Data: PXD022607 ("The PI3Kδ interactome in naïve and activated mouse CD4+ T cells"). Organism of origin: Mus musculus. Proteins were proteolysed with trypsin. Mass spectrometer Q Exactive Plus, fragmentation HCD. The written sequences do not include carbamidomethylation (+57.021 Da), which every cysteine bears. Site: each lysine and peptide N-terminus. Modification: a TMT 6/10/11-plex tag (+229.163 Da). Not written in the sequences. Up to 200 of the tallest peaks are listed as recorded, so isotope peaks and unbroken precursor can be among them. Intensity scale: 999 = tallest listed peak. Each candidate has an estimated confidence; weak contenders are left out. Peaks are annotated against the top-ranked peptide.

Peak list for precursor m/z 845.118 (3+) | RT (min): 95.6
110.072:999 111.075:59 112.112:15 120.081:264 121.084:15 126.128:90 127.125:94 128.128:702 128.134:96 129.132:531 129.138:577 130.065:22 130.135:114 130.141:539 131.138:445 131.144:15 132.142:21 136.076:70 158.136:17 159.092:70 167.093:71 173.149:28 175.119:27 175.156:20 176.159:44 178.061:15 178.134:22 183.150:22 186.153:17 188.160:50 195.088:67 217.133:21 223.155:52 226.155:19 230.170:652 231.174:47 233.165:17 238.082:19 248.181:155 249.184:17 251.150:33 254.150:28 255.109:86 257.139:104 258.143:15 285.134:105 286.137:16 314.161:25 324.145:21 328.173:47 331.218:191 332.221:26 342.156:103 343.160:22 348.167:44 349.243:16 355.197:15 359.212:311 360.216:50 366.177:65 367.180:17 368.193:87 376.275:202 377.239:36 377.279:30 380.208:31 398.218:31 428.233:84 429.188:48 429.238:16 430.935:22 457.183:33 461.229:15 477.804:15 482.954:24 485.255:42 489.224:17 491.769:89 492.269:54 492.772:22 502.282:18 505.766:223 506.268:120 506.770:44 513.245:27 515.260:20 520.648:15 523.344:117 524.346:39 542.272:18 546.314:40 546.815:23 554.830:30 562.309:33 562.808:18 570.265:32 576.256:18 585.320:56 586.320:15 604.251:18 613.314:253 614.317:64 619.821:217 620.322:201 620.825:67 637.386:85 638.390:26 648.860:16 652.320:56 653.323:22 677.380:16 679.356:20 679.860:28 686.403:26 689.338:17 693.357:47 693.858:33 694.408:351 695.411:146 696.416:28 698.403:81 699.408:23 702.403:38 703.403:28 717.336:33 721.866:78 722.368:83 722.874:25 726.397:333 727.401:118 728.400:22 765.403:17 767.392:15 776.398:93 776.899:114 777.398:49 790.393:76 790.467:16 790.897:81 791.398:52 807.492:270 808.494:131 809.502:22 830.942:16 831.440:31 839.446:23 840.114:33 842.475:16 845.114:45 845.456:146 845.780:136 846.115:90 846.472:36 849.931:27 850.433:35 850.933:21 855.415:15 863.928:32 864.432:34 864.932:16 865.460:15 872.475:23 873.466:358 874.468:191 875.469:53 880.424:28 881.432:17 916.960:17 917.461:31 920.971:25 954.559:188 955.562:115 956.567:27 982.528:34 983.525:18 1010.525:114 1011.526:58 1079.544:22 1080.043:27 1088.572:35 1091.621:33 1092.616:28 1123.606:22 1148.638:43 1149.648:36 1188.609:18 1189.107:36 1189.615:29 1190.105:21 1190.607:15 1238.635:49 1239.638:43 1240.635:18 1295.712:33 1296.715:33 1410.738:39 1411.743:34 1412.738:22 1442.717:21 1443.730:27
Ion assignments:
- H immonium, 110.072
- H immonium isotope, 111.075
- F immonium, 120.081
- F immonium isotope, 121.084
- reporter ion, 126.128
- reporter ion, 127.125
- reporter ion, 128.128
- reporter ion, 128.134
- reporter ion, 129.132
- reporter ion, 129.138
- reporter ion, 130.135
- reporter ion, 130.141
- reporter ion, 131.138
- reporter ion, 131.144
- reporter ion isotope, 132.142
- internal-GH-CO, 167.093
- internal-GH, 195.088
- internal-HI-CO, 223.155
- intact tag, 230.170
- intact tag isotope, 231.174
- internal-HI, 251.150
- internal-S(-h2o)GQ, 255.109
- internal-FH-CO, 257.139
- internal-FH-CO isotope, 258.143
- internal-FH, 285.134
- internal-FH isotope, 286.137
- a1+, 331.218
- a1+ isotope, 332.221
- internal-FGH, 342.156
- internal-FGH isotope, 343.160
- b1+, 359.212
- b1+ isotope, 360.216
- internal-HID, 366.177
- internal-HID isotope, 367.180
- internal-S(-h2o)GQL, 368.193
- y1+, 376.275
- y1+ isotope, 377.279
- internal-LFH, 398.218
- b2+, 428.233
- b2+ isotope, 429.238
- internal-DFGH, 457.183
- b3+, 485.255
- internal-FGHF, 489.224
- b7++, 505.766
- b7++ isotope, 506.268
- b7++ 2nd isotope, 506.770
- internal-FHID, 513.245
- y2+, 523.344
- y2+ isotope, 524.346
- y7++, 546.314
- y7++ isotope, 546.815
- b8++, 562.309
- b8++ isotope, 562.808
- a4+, 585.320
- a4+ isotope, 586.320
- b4+, 613.314
- b4+ isotope, 614.317
- b9++, 619.821
- b9++ isotope, 620.322
- b9++ 2nd isotope, 620.825
- y3+, 637.386
- y3+ isotope, 638.390
- y4-NH3+, 677.380
- b10++, 693.357
- b10++ isotope, 693.858
- y4+, 694.408
- y4+ isotope, 695.411
- y4+ 2nd isotope, 696.416
- a5+, 698.403
- a5+ isotope, 699.408
- b11++, 721.866
- b11++ isotope, 722.368
- b11++ 2nd isotope, 722.874
- b5+, 726.397
- b5+ isotope, 727.401
- b5+ 2nd isotope, 728.400
- b12++, 790.393
- y5-NH3+, 790.467
- b12++ isotope, 790.897
- b12++ 2nd isotope, 791.398
- y5+, 807.492
- y5+ isotope, 808.494
- y5+ 2nd isotope, 809.502
- y12++, 830.942
- y12++ isotope, 831.440
- prec-NH3+++, 839.446
- prec+++, 845.114
- b13-NH3++, 855.415
- b13++, 863.928
- b13++ isotope, 864.432
- b13++ 2nd isotope, 864.932
- b6+, 873.466
- b6+ isotope, 874.468
- b6+ 2nd isotope, 875.469
- y6+, 954.559
- y6+ isotope, 955.562
- y6+ 2nd isotope, 956.567
- a7+, 982.528
- a7+ isotope, 983.525
- b7+, 1010.525
- b7+ isotope, 1011.526
- b17++, 1079.544
- b17++ isotope, 1080.043
- y7+, 1091.621
- y7+ isotope, 1092.616
- b8+, 1123.606
- y8+, 1148.638
- y8+ isotope, 1149.648
- b9+, 1238.635
- b9+ isotope, 1239.638
- b9+ 2nd isotope, 1240.635
- y9+, 1295.712
- y9+ isotope, 1296.715
- y10+, 1410.738
- y10+ isotope, 1411.743
- y10+ 2nd isotope, 1412.738
- b11+, 1442.717
- b11+ isotope, 1443.730
Matches:
1. ES(-h2o)GQLFHIDFGHFLGNFK, probable, 90%
Mods: dehydration on S2 | Measured neutral mass: 2532.332 Da | Residues the ladder does not order: none